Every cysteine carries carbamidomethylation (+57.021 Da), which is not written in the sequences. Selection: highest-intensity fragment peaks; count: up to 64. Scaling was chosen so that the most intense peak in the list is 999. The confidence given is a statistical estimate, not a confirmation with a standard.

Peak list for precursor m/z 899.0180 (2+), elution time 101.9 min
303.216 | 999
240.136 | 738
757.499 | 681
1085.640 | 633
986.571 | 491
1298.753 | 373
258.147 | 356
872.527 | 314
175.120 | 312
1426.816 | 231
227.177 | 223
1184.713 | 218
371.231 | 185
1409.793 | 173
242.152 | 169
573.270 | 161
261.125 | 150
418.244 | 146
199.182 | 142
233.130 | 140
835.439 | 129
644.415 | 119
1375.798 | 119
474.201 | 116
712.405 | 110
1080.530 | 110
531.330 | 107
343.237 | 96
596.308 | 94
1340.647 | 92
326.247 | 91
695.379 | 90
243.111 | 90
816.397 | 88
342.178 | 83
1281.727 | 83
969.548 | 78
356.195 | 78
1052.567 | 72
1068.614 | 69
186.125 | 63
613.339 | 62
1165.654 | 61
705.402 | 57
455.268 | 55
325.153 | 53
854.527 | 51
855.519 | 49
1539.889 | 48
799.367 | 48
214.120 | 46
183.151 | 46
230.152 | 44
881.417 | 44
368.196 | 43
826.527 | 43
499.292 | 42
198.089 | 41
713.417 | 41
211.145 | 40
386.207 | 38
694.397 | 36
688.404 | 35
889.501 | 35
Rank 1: GSIIQNVVNN(deam)LIIDKR [99%]
Calculated monoisotopic mass: 1796.0156 Da
Mass error: +3.3 ppm
Explained intensity: 80%
Cleavages seen: 13 of 15
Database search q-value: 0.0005
Neutral mass: 1796.021 Da
Annotated peaks: 175.120 = y(1)+, 186.125 = int(NV-CO), 199.182 = int(II-CO), 214.120 = int(NV), 227.177 = int(II), 230.152 = a(3)+, 240.136 = b(3)-H2O+, 242.152 = int(IQ), 243.111 = int(QN), 258.147 = b(3)+, 303.216 = y(2)+, 342.178 = int(QNV), 343.237 = a(4)+, 356.195 = int(IQN), 371.231 = b(4)+, 418.244 = y(3)+, 455.268 = int(IQNV), 499.292 = b(5)+, 531.330 = y(4)+, 596.308 = b(6)-NH3+, 613.339 = b(6)+, 644.415 = y(5)+, 694.397 = b(7)-H2O+, 695.379 = b(7)-NH3+, 705.402 = y(12)-NH3++, 712.405 = b(7)+, 757.499 = y(6)+, 872.527 = y(7)+, 969.548 = y(8)-NH3+, 986.571 = y(8)+, 1068.614 = y(9)-NH3+, 1085.640 = y(9)+, 1184.713 = y(10)+, 1281.727 = y(11)-NH3+, 1298.753 = y(11)+, 1409.793 = y(12)-NH3+, 1426.816 = y(12)+, 1539.889 = y(13)+

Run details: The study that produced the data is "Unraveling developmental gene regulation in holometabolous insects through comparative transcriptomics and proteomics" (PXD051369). The sample was prepared from Bombyx mori. Sample details: material: whole animal; time: egg, freshly laid (white); stage: egg. Proteolysis: trypsin. Instrument and fragmentation method: Orbitrap Exploris 480, HCD.